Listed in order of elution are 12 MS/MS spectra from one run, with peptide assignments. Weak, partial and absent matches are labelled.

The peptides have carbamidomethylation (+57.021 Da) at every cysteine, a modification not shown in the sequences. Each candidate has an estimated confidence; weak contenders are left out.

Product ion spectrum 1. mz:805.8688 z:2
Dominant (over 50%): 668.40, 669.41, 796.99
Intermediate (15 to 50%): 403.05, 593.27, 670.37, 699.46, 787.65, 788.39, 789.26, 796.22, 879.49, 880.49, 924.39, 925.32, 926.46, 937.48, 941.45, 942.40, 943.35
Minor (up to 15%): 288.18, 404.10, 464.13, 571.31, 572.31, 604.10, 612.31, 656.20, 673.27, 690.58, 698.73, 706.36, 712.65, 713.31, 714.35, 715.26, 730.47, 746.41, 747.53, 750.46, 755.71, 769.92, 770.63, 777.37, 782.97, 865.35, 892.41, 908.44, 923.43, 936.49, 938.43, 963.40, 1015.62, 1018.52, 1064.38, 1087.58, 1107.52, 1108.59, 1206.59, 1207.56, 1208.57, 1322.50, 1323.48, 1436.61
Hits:
- SVTTSATADAIEECR, probability 90%
PTMs: only the fixed ones; Backbone bonds with an ion: 9 of 14; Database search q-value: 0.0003; Measured neutral mass: 1609.723 Da
Ion assignments: 288.18 b3; 464.13 y3; 593.27 y4; 706.36 y5; 777.37 y6; 796.99 prec-18^2; 892.41 y7; 963.40 y8; 1018.52 b11; 1064.38 y9; 1436.61 b14

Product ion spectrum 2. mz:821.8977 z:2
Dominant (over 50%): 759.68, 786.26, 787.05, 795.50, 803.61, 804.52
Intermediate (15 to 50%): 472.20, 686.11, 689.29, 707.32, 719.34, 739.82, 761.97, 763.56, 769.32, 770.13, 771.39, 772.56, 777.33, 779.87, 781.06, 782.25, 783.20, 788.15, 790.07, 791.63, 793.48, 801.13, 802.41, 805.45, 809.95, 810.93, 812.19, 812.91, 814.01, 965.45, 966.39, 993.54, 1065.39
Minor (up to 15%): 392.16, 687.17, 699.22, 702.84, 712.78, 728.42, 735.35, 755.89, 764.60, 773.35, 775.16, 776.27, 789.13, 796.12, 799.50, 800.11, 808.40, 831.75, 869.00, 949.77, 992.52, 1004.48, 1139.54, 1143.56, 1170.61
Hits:
- AFLCDAYLTEQVGR, probability 90%
PTMs: only the fixed ones; Backbone bonds with an ion: 5 of 13; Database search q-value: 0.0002; Measured neutral mass: 1641.781 Da
Ion assignments: 689.29 y6; 712.78 y12^2; 786.26 y13^2; 802.41 y7; 812.91 prec-18^2; 965.45 y8; 966.39 y8 13C

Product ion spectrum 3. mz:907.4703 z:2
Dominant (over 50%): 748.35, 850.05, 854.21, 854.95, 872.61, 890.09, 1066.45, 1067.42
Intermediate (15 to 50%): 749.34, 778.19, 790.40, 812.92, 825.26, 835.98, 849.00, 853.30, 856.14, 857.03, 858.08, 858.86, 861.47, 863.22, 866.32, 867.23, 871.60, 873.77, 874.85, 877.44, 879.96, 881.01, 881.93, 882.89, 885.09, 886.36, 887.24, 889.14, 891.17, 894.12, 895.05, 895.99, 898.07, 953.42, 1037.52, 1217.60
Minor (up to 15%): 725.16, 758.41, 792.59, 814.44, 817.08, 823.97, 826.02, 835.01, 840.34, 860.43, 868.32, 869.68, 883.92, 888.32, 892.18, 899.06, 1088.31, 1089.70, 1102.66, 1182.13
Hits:
- DPELAADLQIPSGFNVK, probability 90%
PTMs: none; Backbone bonds with an ion: 6 of 16; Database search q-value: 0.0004; Measured neutral mass: 1812.926 Da
Ion assignments: 748.35 y7; 749.34 y7 13C; 825.26 b8; 850.05 y16^2; 861.47 y8; 953.42 b9; 1066.45 b10; 1067.42 b10 13C; 1102.66 y10; 1217.60 y11

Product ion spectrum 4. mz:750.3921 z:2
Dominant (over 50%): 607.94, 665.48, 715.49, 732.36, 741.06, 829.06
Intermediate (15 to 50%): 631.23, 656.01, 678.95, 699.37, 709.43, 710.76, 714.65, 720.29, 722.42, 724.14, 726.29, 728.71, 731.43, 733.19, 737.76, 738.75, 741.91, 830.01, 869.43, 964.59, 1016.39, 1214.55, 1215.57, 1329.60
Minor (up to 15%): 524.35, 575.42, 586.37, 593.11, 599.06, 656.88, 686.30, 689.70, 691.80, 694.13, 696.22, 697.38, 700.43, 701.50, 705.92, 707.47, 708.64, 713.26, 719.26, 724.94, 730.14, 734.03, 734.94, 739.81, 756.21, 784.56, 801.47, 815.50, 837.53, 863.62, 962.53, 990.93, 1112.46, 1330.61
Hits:
- VADPTFLGYFIEK, probability 99%
PTMs: none; Backbone bonds with an ion: 6 of 12; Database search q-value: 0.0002; Measured neutral mass: 1498.770 Da
Ion assignments: 607.94 y10^2; 631.23 b6; 665.48 y11^2; 699.37 y5; 726.29 b7-18; 741.06 prec-18^2; 756.21 y6; 801.47 b8; 869.43 y7; 1016.39 y8; 1214.55 y10; 1215.57 y10 13C; 1329.60 y11; 1330.61 y11 13C

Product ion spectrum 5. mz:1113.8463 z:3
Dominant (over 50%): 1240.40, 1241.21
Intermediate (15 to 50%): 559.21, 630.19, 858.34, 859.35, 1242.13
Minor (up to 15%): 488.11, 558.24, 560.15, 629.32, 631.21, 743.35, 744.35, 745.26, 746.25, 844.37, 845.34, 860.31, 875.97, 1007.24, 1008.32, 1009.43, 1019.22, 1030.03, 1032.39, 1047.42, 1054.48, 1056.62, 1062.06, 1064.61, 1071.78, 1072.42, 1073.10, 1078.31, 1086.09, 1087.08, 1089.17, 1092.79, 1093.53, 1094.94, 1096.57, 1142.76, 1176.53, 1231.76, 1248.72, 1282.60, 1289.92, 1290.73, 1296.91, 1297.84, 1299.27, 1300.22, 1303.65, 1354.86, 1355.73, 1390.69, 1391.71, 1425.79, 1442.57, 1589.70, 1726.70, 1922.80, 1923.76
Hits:
- LGSPLSWEHVTNQIGMFCYSGMTPEQVDR, probability 90%
PTMs: only the fixed ones; Backbone bonds with an ion: 6 of 28; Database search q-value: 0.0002; Measured neutral mass: 3338.517 Da
Ion assignments: 629.32 y5-17; 743.35 y6; 844.37 y7; 845.34 y7 13C; 875.97 b16^2; 1032.39 y9; 1240.40 b22-17^2; 1248.72 b22^2; 1282.60 y11; 1299.27 b23^2; 1303.65 b12-18; 1442.57 y12; 1589.70 y13

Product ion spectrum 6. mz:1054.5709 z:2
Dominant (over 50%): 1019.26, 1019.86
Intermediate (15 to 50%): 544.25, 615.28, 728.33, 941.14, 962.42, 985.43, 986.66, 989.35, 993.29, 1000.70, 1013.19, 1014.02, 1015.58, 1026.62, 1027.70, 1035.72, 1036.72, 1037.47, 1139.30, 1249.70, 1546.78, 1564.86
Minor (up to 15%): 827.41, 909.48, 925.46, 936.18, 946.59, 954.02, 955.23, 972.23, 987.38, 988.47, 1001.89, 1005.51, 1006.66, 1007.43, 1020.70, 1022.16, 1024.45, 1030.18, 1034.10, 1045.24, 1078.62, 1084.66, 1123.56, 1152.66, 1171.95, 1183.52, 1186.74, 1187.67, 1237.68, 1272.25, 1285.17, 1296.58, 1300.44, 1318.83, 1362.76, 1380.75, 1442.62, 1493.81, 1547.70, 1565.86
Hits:
- LNPSEVGDIVVGTVLAPGSQR, probability 90%
PTMs: none; Backbone bonds with an ion: 9 of 20; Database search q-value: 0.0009; Measured neutral mass: 2107.127 Da
Ion assignments: 544.25 y5; 615.28 y6; 728.33 y7; 827.41 y8; 925.46 b9; 941.14 y19^2; 985.43 y10; 1007.43 b10-17; 1024.45 b10; 1084.66 y11; 1123.56 b11; 1183.52 y12; 1296.58 y13; 1362.76 b14-18; 1380.75 b14; 1493.81 b15; 1546.78 b16-18; 1547.70 b16-18 13C; 1564.86 b16; 1565.86 b16 13C

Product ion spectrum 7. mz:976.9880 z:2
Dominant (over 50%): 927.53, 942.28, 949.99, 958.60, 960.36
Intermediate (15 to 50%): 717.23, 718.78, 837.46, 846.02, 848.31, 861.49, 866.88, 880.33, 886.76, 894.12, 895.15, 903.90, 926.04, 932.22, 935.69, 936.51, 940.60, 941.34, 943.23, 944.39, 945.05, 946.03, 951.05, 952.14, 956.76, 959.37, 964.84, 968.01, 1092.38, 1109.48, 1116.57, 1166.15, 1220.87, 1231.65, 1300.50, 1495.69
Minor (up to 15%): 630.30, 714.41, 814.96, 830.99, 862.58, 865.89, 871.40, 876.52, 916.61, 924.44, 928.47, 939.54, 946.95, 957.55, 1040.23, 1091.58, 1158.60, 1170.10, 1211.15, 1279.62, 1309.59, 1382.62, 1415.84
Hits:
- HTDALDAITSYLGIGSYR, probability 60%
Measured neutral mass: 1951.961 Da
Ion assignments: 837.46 b8; 968.01 prec-18^2; 1116.57 y10; 1300.50 y12; 1415.84 y13

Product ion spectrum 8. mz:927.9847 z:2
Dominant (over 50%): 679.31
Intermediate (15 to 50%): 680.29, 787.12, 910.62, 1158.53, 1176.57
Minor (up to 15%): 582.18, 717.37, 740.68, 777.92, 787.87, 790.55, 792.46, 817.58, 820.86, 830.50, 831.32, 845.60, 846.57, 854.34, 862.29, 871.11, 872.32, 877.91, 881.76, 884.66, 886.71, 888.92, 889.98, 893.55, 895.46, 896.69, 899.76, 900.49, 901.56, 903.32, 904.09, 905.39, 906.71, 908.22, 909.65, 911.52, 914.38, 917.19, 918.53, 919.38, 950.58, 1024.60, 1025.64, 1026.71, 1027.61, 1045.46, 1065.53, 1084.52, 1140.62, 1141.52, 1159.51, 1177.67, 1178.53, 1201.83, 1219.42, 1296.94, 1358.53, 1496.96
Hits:
- EFSLSLLDGTLPPYFR, probability 90%
PTMs: none; Backbone bonds with an ion: 7 of 15; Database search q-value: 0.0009; Measured neutral mass: 1853.955 Da
Ion assignments: 582.18 y4; 679.31 y5; 680.29 y5 13C; 790.55 b7; 792.46 y6; 893.55 y7; 905.39 b8; 950.58 y8; 1045.46 b10-18; 1065.53 y9; 1158.53 b11-18; 1159.51 b11-18 13C; 1176.57 b11; 1177.67 b11 13C; 1178.53 y10

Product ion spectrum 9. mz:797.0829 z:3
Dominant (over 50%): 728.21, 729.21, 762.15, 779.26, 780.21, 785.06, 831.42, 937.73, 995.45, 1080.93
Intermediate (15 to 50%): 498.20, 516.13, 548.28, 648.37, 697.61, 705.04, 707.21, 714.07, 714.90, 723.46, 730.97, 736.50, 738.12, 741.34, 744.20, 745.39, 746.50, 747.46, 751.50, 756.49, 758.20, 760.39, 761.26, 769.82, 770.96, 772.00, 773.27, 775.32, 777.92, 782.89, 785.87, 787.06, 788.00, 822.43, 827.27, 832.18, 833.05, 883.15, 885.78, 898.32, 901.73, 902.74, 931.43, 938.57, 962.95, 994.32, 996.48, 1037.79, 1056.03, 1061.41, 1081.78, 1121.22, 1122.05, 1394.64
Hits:
- DLSSLADELTLHVPAVPDPFPR, probability 99%
PTMs: none; Backbone bonds with an ion: 10 of 21; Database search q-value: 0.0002; Measured neutral mass: 2388.227 Da
Ion assignments: 516.13 y4 or b5; 648.37 b12^2; 697.61 b13^2; 723.46 y13^2; 728.21 y6; 746.50 b14^2; 822.43 b16-18^2; 827.27 y7; 831.42 b16^2; 898.32 y8; 901.73 y16^2; 937.73 y17^2 or b18^2; 994.32 y18^2; 995.45 y9; 996.48 y9 13C; 1037.79 y19^2; 1080.93 y20^2; 1394.64 b13

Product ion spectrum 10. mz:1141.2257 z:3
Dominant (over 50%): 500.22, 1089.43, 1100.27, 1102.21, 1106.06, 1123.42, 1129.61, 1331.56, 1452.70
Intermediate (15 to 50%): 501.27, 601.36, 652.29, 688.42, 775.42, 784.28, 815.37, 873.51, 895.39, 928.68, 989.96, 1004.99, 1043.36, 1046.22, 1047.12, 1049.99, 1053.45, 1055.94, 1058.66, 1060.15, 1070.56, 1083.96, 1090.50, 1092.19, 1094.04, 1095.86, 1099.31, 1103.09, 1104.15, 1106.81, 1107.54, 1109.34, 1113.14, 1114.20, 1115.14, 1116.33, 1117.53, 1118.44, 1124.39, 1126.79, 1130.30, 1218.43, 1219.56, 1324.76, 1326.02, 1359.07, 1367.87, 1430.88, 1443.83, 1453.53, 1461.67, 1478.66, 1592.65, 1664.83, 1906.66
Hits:
- VPFEFYGTNYIFSVNQALLEGQESSTPLDR, probability 90%
PTMs: none; Backbone bonds with an ion: 8 of 29; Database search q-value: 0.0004; Measured neutral mass: 3420.655 Da
Ion assignments: 500.22 y4; 501.27 y4 13C; 601.36 y5; 688.42 y6; 775.42 y7; 989.96 b17^2; 1046.22 y19^2 or b18^2; 1089.43 y10; 1090.50 y10 13C; 1102.21 y20^2 or b19^2; 1218.43 y11 or b10; 1331.56 y12 or b11; 1359.07 b24-18^2 or b24-17^2; 1367.87 b24^2; 1452.70 b26-18^2; 1461.67 b26^2 or b12-17; 1478.66 b12; 1664.83 b14

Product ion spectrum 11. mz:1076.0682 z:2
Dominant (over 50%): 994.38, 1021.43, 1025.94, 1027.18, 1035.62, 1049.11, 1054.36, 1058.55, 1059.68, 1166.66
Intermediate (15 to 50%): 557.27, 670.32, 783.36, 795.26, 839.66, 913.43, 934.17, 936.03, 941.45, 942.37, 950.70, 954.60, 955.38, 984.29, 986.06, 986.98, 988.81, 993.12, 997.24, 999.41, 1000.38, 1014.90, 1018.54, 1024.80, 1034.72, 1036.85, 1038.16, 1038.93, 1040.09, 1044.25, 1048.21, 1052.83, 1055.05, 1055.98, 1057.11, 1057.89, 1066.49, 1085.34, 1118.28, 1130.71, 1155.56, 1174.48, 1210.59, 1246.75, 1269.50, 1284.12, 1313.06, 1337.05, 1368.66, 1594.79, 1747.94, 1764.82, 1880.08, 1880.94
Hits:
- LYTNISFEELGTLLGIDPR, probability 90%
PTMs: none; Backbone bonds with an ion: 7 of 18; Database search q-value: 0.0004; Measured neutral mass: 2150.122 Da
Ion assignments: 557.27 y5; 670.32 y6; 783.36 y7; 941.45 y9; 942.37 y9 13C; 1054.36 y10; 1210.59 b10; 1368.66 b12; 1594.79 b14; 1764.82 b16; 1880.08 b17

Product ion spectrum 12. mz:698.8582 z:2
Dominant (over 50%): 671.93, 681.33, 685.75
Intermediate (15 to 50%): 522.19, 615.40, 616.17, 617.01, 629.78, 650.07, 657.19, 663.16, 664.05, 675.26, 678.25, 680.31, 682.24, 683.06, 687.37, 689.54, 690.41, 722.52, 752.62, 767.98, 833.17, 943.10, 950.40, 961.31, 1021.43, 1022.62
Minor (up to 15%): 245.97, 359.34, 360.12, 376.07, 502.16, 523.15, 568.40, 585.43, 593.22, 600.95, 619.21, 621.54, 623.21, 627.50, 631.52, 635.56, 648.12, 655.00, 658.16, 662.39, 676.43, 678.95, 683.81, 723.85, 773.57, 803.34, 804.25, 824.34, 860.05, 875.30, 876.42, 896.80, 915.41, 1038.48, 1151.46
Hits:
- DFLADLEAYLAR, probability 99%
PTMs: none; Backbone bonds with an ion: 7 of 11; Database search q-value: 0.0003; Measured neutral mass: 1395.702 Da
Ion assignments: 245.97 y2 or b2-17; 376.07 b3; 522.19 y4; 523.15 y4 13C; 593.22 y5; 657.19 b6-18; 658.16 b6-18 13C; 675.26 b6; 676.43 b6 13C; 689.54 prec-18^2; 875.30 b8; 876.42 b8 13C; 950.40 y8; 1021.43 y9; 1038.48 b9; 1151.46 b10

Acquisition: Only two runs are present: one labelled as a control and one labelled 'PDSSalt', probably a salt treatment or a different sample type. The sample was digested using trypsin. Peptide fragmentation: CID. Expect fragment mass errors of up to 0.5 m/z.